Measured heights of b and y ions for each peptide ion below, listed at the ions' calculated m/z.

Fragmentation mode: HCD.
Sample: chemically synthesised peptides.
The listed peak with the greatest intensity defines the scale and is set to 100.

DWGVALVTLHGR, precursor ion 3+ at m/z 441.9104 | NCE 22
175.119 1 y1
232.140 4 y2
292.169 3 y5++
302.114 24 b2
341.703 6 y6++
359.135 8 b3
369.199 7 y3
398.245 8 y7++
433.764 37 y8++
482.283 3 y4
483.298 8 y9++
511.809 100 y10++
583.331 20 y5
682.399 16 y6
795.484 5 y7
866.521 3 y8

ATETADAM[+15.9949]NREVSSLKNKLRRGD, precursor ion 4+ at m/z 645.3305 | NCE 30
134.045 2 y1
173.092 28 b2
302.135 3 b3
403.182 3 b4
553.320 2 y14+++
591.334 3 y15+++
637.370 7 y11++
640.346 8 y16+++
664.025 30 y17+++
686.905 2 y12++
702.367 36 y18+++
726.047 58 y19+++
751.426 1 y13++
759.729 99 y20+++
796.752 23 b21+++
802.743 100 y21+++
815.759 2 b22+++
836.426 7 y22+++

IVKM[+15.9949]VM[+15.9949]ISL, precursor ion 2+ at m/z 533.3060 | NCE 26
132.102 20 y1
213.160 46 b2
219.134 100 y2
294.183 1 b5++
332.218 15 y3
341.255 3 b3
367.701 49 b6++
424.243 34 b7++
467.759 66 b8++
476.764 4 y8++
479.253 11 y4
488.290 4 b4
578.322 2 y5
587.359 18 b5
734.394 61 b6
847.478 49 b7
853.452 79 y7
934.510 15 b8
952.521 20 y8

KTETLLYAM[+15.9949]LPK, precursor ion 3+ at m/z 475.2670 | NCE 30
147.113 25 y1
230.150 3 b2
244.166 52 y2
288.165 5 y5++
357.250 15 y3
359.193 5 b3
369.696 18 y6++
460.240 26 b4
504.285 26 y4
573.324 98 b5
575.322 88 y5
686.408 38 b6
738.385 100 y6
849.472 5 b7
851.470 15 y7

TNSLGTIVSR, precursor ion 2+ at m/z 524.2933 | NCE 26
175.119 2 y1
216.098 43 b2
262.151 7 y2
303.130 21 b3
361.219 10 y3
373.232 1 y7++
416.214 4 b4
416.748 2 y8++
473.235 1 b5
473.769 2 y9++
474.303 10 y4
574.283 1 b6
575.351 14 y5
632.373 100 y6
687.367 1 b7
745.457 27 y7
832.489 68 y8
946.532 2 y9

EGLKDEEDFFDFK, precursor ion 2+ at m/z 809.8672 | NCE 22
147.113 3 y1
187.071 2 b2
294.181 16 y2
409.208 2 y3
543.277 2 b5
660.293 8 y10++
703.345 6 y5
716.835 4 y11++
745.346 11 y12++
801.362 100 b7
818.372 2 y6
916.389 3 b8
1063.458 2 b9
1076.457 3 y8
1191.484 9 y9
1319.579 3 y10
1325.553 10 b11
1472.622 3 b12

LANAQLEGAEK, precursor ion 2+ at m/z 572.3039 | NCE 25
147.113 12 y1
185.128 96 b2
276.155 11 y2
299.171 55 b3
347.193 5 y3
370.208 35 b4
387.703 5 y7++
404.214 40 y4
423.222 7 y8++
480.243 60 y9++
498.267 16 b5
515.762 18 y10++
533.257 46 y5
611.351 7 b6
646.341 71 y6
740.394 4 b7
774.399 68 y7
797.415 1 b8
845.436 53 y8
868.452 2 b9
959.479 100 y9
997.495 2 b10
1030.516 28 y10